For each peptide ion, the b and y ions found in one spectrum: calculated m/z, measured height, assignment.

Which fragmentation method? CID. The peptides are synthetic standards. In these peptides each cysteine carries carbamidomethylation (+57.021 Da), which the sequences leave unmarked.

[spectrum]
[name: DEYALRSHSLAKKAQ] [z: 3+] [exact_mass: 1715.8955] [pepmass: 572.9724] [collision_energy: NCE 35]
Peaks
  218.114 <0.030> (y2)
  245.077 <0.188> (b2)
  273.174 <0.011> (y5^2+)
  329.716 <0.022> (y6^2+)
  346.208 <0.080> (y3)
  373.232 <0.140> (y7^2+)
  374.685 <0.014> (b6^2+)
  408.140 <0.113> (b3)
  418.201 <0.006> (b7^2+)
  441.761 <0.039> (y8^2+)
  474.303 <0.131> (y4)
  479.177 <0.063> (b4)
  486.730 <0.201> (b8^2+)
  530.246 <0.284> (b9^2+)
  545.341 <0.304> (y5)
  563.328 <0.126> (y10^2+)
  586.788 <0.071> (b10^2+)
  592.261 <0.016> (b5)
  619.870 <0.330> (y11^2+)
  622.307 <0.127> (b11^2+)
  655.389 <0.617> (y12^2+)
  658.425 <0.179> (y6)
  686.354 <0.074> (b12^2+)
  736.920 <1.000> (y13^2+)
  745.457 <0.187> (y7)
  748.362 <0.059> (b6)
  750.402 <0.165> (b13^2+)
  785.920 <0.159> (b14^2+)
  801.442 <0.010> (y14^2+)
  835.394 <0.044> (b7)
  882.516 <0.009> (y8)
  969.548 <0.006> (y9)
  972.453 <0.093> (b8)
  1059.485 <0.012> (b9)
  1172.569 <0.008> (b10)
  1243.607 <0.007> (b11)
  1371.702 <0.002> (b12)

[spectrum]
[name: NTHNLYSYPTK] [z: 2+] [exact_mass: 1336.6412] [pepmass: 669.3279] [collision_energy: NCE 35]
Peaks
  216.098 <0.009> (b2)
  248.160 <0.012> (y2)
  345.213 <0.159> (y3)
  353.157 <0.026> (b3)
  372.177 <0.001> (b6^2+)
  379.690 <0.001> (y6^2+)
  436.232 <0.001> (y7^2+)
  467.200 <0.047> (b4)
  493.253 <0.001> (y8^2+)
  497.225 <0.003> (b8^2+)
  508.277 <0.076> (y4)
  545.751 <0.003> (b9^2+)
  561.783 <1.000> (y9^2+)
  580.284 <0.069> (b5)
  595.309 <0.175> (y5)
  596.275 <0.019> (b10^2+)
  612.306 <0.115> (y10^2+)
  743.347 <0.056> (b6)
  758.372 <0.136> (y6)
  830.379 <0.035> (b7)
  871.456 <0.109> (y7)
  985.499 <0.262> (y8)
  993.442 <0.085> (b8)
  1090.495 <0.006> (b9)
  1122.558 <0.084> (y9)
  1191.543 <0.017> (b10)
  1223.605 <0.002> (y10)

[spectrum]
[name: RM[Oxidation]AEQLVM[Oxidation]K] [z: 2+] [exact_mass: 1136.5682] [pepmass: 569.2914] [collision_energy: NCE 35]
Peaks
  252.615 <0.009> (b4^2+)
  294.148 <0.411> (y2)
  304.144 <0.043> (b2)
  316.645 <0.027> (b5^2+)
  373.187 <0.075> (b6^2+)
  375.181 <0.040> (b3)
  382.205 <0.040> (y6^2+)
  393.217 <0.101> (y3)
  422.721 <0.241> (b7^2+)
  496.239 <0.272> (b8^2+)
  504.223 <0.186> (b4)
  506.301 <0.236> (y4)
  632.282 <0.120> (b5)
  634.359 <0.075> (y5)
  745.366 <0.343> (b6)
  763.402 <0.015> (y6)
  834.439 <0.036> (y7)
  844.435 <1.000> (b7)
  981.474 <0.017> (y8)
  991.470 <0.386> (b8)

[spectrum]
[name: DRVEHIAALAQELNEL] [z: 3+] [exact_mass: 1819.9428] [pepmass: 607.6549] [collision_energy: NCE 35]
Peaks
  186.106 <0.002> (b3^2+)
  250.627 <0.001> (b4^2+)
  261.145 <0.025> (y2)
  272.135 <0.002> (b2)
  319.156 <0.005> (b5^2+)
  371.204 <0.006> (b3)
  375.187 <0.057> (y3)
  411.217 <0.025> (b7^2+)
  446.735 <0.084> (b8^2+)
  488.271 <0.037> (y4)
  500.246 <0.012> (b4)
  503.277 <0.095> (b9^2+)
  538.796 <0.110> (b10^2+)
  617.314 <0.023> (y5)
  637.305 <0.015> (b5)
  661.359 <0.005> (y12^2+)
  667.347 <0.233> (b12^2+)
  723.889 <0.623> (b13^2+)
  725.880 <0.033> (y13^2+)
  745.373 <0.032> (y6)
  750.389 <0.013> (b6)
  775.415 <0.006> (y14^2+)
  780.910 <0.493> (b14^2+)
  816.410 <0.027> (y7)
  821.426 <0.009> (b7)
  845.431 <1.000> (b15^2+)
  853.465 <0.009> (y15^2+)
  892.464 <0.009> (b8)
  929.494 <0.007> (y8)
  1000.531 <0.003> (y9)
  1005.548 <0.008> (b9)
  1071.568 <0.001> (y10)
  1076.585 <0.003> (b10)
  1184.652 <0.001> (y11)
  1204.643 <0.001> (b11)
  1333.686 <0.001> (b12)
  1446.770 <0.001> (b13)
  1450.754 <0.001> (y13)

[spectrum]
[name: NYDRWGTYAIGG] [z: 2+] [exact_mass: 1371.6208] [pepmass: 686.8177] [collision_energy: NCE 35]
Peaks
  246.145 <0.046> (y3)
  278.114 <0.017> (b2)
  317.182 <0.046> (y4)
  393.140 <0.015> (b3)
  447.199 <0.002> (b7^2+)
  480.245 <0.030> (y5)
  528.730 <0.032> (b8^2+)
  548.265 <0.005> (y10^2+)
  549.242 <0.055> (b4)
  564.249 <0.743> (b9^2+)
  581.293 <0.025> (y6)
  620.791 <1.000> (b10^2+)
  629.796 <0.035> (y11^2+)
  638.314 <0.040> (y7)
  649.302 <0.294> (b11^2+)
  735.321 <0.033> (b5)
  792.342 <0.027> (b6)
  824.394 <0.032> (y8)
  893.390 <0.057> (b7)
  980.495 <0.021> (y9)
  1056.453 <0.111> (b8)
  1095.522 <0.029> (y10)
  1127.490 <0.290> (b9)
  1240.575 <0.010> (b10)
  1258.585 <0.001> (y11)

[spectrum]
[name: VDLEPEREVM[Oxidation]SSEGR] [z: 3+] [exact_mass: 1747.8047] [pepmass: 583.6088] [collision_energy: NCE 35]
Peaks
  175.119 <0.012> (y1)
  181.095 <0.005> (y3^2+)
  215.103 <0.059> (b2)
  232.140 <0.022> (y2)
  268.127 <0.005> (y5^2+)
  328.187 <0.077> (b3)
  341.645 <0.006> (y6^2+)
  361.183 <0.019> (y3)
  391.179 <0.028> (y7^2+)
  420.217 <0.006> (b7^2+)
  448.215 <0.044> (y4)
  455.700 <0.024> (y8^2+)
  457.229 <0.231> (b4)
  533.751 <0.031> (y9^2+)
  534.272 <0.070> (b9^2+)
  535.247 <0.084> (y5)
  554.282 <0.025> (b5)
  607.790 <0.041> (b10^2+)
  646.799 <1.000> (y11^2+)
  651.306 <0.008> (b11^2+)
  682.282 <0.079> (y6)
  683.325 <0.024> (b6)
  694.822 <0.017> (b12^2+)
  711.320 <0.337> (y12^2+)
  759.343 <0.024> (b13^2+)
  767.862 <0.460> (y13^2+)
  781.351 <0.042> (y7)
  825.375 <0.203> (y14^2+)
  839.426 <0.023> (b7)
  910.393 <0.007> (y8)
  968.468 <0.016> (b8)
  1067.537 <0.010> (b9)

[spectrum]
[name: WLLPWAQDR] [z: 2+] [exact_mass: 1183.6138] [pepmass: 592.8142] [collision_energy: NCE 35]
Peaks
  175.119 <0.003> (y1)
  245.124 <0.004> (y4^2+)
  290.146 <0.007> (y2)
  300.171 <0.355> (b2)
  338.164 <0.006> (y5^2+)
  386.690 <0.051> (y6^2+)
  413.255 <0.237> (b3)
  418.204 <0.024> (y3)
  443.233 <0.199> (y7^2+)
  489.242 <0.039> (y4)
  499.775 <0.005> (y8^2+)
  510.307 <0.013> (b4)
  675.321 <0.028> (y5)
  696.387 <0.016> (b5)
  767.424 <0.015> (b6)
  772.374 <1.000> (y6)
  885.458 <0.317> (y7)
  895.482 <0.005> (b7)
  998.542 <0.012> (y8)
  1010.509 <0.008> (b8)

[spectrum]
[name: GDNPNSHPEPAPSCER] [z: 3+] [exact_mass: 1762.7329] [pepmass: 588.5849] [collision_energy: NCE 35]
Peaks
  173.056 <0.016> (b2)
  175.119 <0.017> (y1)
  276.116 <0.012> (y4^2+)
  287.099 <0.030> (b3)
  304.162 <0.004> (y2)
  324.642 <0.424> (y5^2+)
  384.151 <0.009> (b4)
  408.687 <0.253> (y7^2+)
  464.192 <0.040> (y3)
  473.208 <0.020> (y8^2+)
  474.694 <0.037> (b9^2+)
  498.194 <0.036> (b5)
  521.735 <0.141> (y9^2+)
  523.220 <0.022> (b10^2+)
  558.739 <0.215> (b11^2+)
  585.226 <0.003> (b6)
  607.265 <0.015> (b12^2+)
  633.780 <0.032> (y11^2+)
  648.277 <0.392> (y5)
  690.802 <0.084> (y12^2+)
  719.314 <0.044> (y6)
  722.285 <0.020> (b7)
  730.797 <0.044> (b14^2+)
  739.328 <1.000> (y13^2+)
  795.318 <0.048> (b15^2+)
  796.350 <0.287> (y14^2+)
  816.367 <0.055> (y7)
  819.338 <0.120> (b8)
  945.409 <0.001> (y8)
  948.381 <0.082> (b9)
  1042.462 <0.001> (y9)
  1116.470 <0.035> (b11)

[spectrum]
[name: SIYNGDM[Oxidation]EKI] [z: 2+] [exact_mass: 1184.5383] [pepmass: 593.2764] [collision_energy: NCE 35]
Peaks
  201.123 <0.221> (b2)
  260.197 <0.060> (y2)
  364.187 <0.154> (b3)
  389.239 <0.061> (y3)
  478.230 <0.075> (b4)
  493.218 <1.000> (y8^2+)
  527.729 <0.199> (b9^2+)
  535.251 <0.031> (b5)
  536.275 <0.092> (y4)
  549.760 <0.020> (y9^2+)
  650.278 <0.036> (b6)
  651.302 <0.043> (y5)
  708.323 <0.274> (y6)
  797.313 <0.029> (b7)
  822.366 <0.364> (y7)
  926.356 <0.112> (b8)
  985.430 <0.921> (y8)
  1054.451 <0.099> (b9)